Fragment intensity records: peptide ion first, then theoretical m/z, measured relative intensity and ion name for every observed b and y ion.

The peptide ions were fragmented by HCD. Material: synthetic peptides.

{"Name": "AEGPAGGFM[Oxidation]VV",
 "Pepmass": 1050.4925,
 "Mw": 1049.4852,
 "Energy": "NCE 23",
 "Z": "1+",
 "masses": [364.190,426.198,483.220,511.258,540.241,568.280,625.301,687.310,696.339,793.391,834.345,850.413,933.413,979.455],
 "heights": [3,2,5,5,10,5,25,33,2,26,40,88,100,4],
 "ion": ["y3","b5","b6","y4","b7","y5","y6","b8","y7","y8","b9","y9","b10","y10"]}

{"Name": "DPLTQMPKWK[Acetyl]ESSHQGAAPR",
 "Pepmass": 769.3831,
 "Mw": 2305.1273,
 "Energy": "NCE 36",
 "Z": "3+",
 "masses": [175.119,213.087,272.172,326.171,343.209,368.696,414.246,427.219,471.267,555.277,599.326,605.302,698.342,698.850,736.385,762.389,810.916,823.417,876.436,910.449,911.466,990.989,1039.492,1209.597,1395.676,1396.693,1620.824],
 "heights": [19,78,31,46,14,13,10,11,76,14,52,11,35,14,48,13,100,18,40,54,18,17,78,61,72,50,15],
 "ion": ["y1","b2","y2","b3","y3","y7²⁺","y4","b4","y5","b5","y6","y11²⁺","y12²⁺","b11²⁺","y7","y13²⁺","y14²⁺","y8","y15²⁺","y9","b8","y17²⁺","y10","y11","y12","b11","y14"]}

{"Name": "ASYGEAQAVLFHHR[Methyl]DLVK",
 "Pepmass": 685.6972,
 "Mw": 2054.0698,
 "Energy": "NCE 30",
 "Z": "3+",
 "masses": [147.113,159.076,359.265,459.767,474.292,533.301,589.843,639.378,644.409,674.896,738.925,774.444,781.468,838.965,867.476,918.527,949.008,992.524,1065.595,1178.679,1348.785],
 "heights": [2,8,2,1,1,1,4,7,2,17,17,43,8,19,100,7,28,7,6,6,3],
 "ion": ["y1","b2","y3","y7²⁺","y4","y8²⁺","y9²⁺","y10²⁺","y5","y11²⁺","y12²⁺","y13²⁺","y6","y14²⁺","y15²⁺","y7","y16²⁺","y17²⁺","y8","y9","y11"]}

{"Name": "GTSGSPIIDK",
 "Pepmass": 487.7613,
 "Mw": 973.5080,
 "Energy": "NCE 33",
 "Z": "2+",
 "masses": [147.113,159.076,262.140,293.184,336.700,375.224,488.308,585.361,672.393,729.414,816.446],
 "heights": [38,34,48,18,4,52,26,100,21,43,86],
 "ion": ["y1","b2","y2","y5²⁺","y6²⁺","y3","y4","y5","y6","y7","y8"]}

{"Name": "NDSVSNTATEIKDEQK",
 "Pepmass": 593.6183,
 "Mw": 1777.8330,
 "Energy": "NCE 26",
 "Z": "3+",
 "masses": [147.113,230.077,275.171,317.109,404.214,495.759,519.241,531.277,581.801,638.823,647.336,682.339,731.873,760.420,775.389,832.902,889.463,990.510,1061.547,1162.595],
 "heights": [3,34,5,7,1,2,5,2,9,13,4,100,36,4,77,17,4,9,5,1],
 "ion": ["y1","b2","y2","b3","y3","y8²⁺","y4","y9²⁺","y10²⁺","y11²⁺","y5","y12²⁺","y13²⁺","y6","y14²⁺","y15²⁺","y7","y8","y9","y10"]}

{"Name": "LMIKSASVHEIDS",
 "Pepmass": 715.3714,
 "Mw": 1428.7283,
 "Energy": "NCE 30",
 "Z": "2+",
 "masses": [106.050,221.077,245.132,334.161,358.216,463.203,484.273,486.311,536.767,548.795,573.343,593.309,600.262,605.337,658.829,662.850,731.412,786.363,830.480,857.400,944.432,967.539,1072.527,1096.582,1185.611],
 "heights": [1,6,54,3,8,2,40,2,7,100,5,14,24,20,5,41,3,6,15,6,28,12,23,5,10],
 "ion": ["y1","y2","b2","y3","b3","y4","b9²⁺","b4","y10²⁺","b10²⁺","b5","y11²⁺","y5","b11²⁺","y12²⁺","b12²⁺","b7","y7","b8","y8","y9","b9","y10","b10","y11"]}

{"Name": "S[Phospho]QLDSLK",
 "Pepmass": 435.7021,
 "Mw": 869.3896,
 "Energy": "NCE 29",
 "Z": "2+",
 "masses": [147.113,260.197,296.064,347.229,462.256,575.340,703.398],
 "heights": [47,11,3,28,50,100,10],
 "ion": ["y1","y2","b2","y3","y4","y5","y6"]}